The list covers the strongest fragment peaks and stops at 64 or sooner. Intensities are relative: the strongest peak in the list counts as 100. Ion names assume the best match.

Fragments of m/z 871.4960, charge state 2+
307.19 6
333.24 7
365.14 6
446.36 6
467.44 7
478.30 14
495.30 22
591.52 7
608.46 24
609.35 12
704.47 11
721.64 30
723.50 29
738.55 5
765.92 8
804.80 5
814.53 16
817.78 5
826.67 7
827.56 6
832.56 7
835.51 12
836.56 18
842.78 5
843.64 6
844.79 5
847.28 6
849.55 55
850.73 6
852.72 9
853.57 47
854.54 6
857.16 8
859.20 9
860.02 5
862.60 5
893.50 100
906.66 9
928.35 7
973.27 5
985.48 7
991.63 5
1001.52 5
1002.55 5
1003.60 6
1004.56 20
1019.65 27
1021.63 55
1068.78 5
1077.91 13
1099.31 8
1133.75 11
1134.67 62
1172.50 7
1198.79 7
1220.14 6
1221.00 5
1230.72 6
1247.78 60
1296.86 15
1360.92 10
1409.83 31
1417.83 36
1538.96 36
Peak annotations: 333.24 y(3), 446.36 y(4), 609.35 y(5), 723.50 y(6), 836.56 y(7), 893.50 y(8), 1021.63 y(9), 1134.67 y(10), 1247.78 y(11), 1360.92 y(12), 1417.83 y(13), 814.53 y(15)(2+), 495.30 b(5), 608.46 b(6), 721.64 b(7), 849.55 b(8), 906.66 b(9), 1019.65 b(10), 1133.75 b(11), 1296.86 b(12), 1409.83 b(13), 1538.96 b(14), 1003.60 y(9)-H2O, 1004.56 y(9)-NH3, 1230.72 y(11)-NH3, 307.19 b(3)-H2O, 365.14 b(4)-NH3, 478.30 b(5)-NH3, 591.52 b(6)-NH3, 704.47 b(7)-NH3, 832.56 b(8)-NH3, 467.44 a(5), 991.63 a(10), 862.60 p-H2O(2+), 850.73 b(8) iso1
Matches:
  NPLGIILQGINYLEGK (confidence 0.99)
PTMs: none; Monoisotopic mass: 1740.9774 Da; Bond coverage: 13 of 15; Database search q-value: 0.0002; Neutral mass: 1740.977 Da; Order not shown by the fragments: P2-L3, G15-K16

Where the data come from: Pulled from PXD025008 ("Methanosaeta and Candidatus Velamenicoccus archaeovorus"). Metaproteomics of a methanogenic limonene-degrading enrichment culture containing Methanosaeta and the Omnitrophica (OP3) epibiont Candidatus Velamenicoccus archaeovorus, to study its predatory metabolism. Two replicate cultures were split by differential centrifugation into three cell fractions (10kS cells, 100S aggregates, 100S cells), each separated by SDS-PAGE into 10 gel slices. Enzyme used for proteolysis: trypsin. Data were collected with CID fragmentation on LTQ Orbitrap Velos. MS2 resolution: low (0.5 m/z tolerance).